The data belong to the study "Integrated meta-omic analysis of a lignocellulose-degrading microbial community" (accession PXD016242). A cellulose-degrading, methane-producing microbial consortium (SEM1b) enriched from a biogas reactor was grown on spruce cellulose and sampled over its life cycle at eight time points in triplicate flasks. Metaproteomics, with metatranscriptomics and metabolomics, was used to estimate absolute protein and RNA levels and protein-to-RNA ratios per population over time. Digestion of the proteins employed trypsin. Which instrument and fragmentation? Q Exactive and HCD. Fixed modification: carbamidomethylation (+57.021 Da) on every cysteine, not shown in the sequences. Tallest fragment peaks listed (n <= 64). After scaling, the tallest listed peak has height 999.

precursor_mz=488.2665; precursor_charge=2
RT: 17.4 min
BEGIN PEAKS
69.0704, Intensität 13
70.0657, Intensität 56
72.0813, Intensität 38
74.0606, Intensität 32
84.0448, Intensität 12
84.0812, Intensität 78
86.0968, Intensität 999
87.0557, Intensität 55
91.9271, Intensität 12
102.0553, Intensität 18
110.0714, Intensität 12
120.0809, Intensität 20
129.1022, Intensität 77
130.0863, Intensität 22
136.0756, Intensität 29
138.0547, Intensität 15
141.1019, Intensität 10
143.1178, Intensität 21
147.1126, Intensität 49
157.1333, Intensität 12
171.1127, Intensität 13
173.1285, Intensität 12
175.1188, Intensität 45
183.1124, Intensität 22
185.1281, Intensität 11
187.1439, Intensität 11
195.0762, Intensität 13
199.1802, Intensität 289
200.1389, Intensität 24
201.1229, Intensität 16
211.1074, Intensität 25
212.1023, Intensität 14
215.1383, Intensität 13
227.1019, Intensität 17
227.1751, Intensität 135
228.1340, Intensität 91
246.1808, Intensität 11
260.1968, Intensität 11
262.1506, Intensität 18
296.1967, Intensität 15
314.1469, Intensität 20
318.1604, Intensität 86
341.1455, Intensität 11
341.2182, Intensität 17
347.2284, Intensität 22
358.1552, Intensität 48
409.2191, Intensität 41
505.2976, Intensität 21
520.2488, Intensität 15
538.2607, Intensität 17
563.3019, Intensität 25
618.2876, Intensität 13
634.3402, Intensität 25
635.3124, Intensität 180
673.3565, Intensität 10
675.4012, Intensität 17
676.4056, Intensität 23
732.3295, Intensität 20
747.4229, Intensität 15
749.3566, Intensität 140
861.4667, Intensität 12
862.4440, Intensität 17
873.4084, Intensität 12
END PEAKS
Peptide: LLNPEFSR
Posterior probability: 99%
PTMs: none; Chemical formula: C44H70N12O13; Calculated monoisotopic mass: 974.5185 Da; Mass error: -0.1 ppm; Matched intensity: 74%; Cleavages seen: 7 of 7; Protein's organism: Coprothermobacter proteolyticus; Precursor neutral mass: 974.518 Da; Residues whose order the peaks leave open: none
Assignments:
- imm(L/I), 86.0968
- a2, 199.1802
- y5, 635.3124
- y6, 749.3566
- b2, 227.1751
- internal-LN, 228.1340
- y5++, 318.1604
- imm(P), 70.0657
- imm(N), 87.0557
- y1, 175.1188
- y3, 409.2191
- internal-LN-CO, 200.1389
- imm(F), 120.0809
- y6-NH3, 732.3295
- imm(E), 102.0553
- y2, 262.1506
- b3, 341.2182
- y4, 538.2607
- y7, 862.4440
- internal-PE, 227.1019
- y4-H2O, 520.2488
- internal-NP, 212.1023
- y5-NH3, 618.2876
- imm(E-H2O), 84.0448
- internal-NPE, 341.1455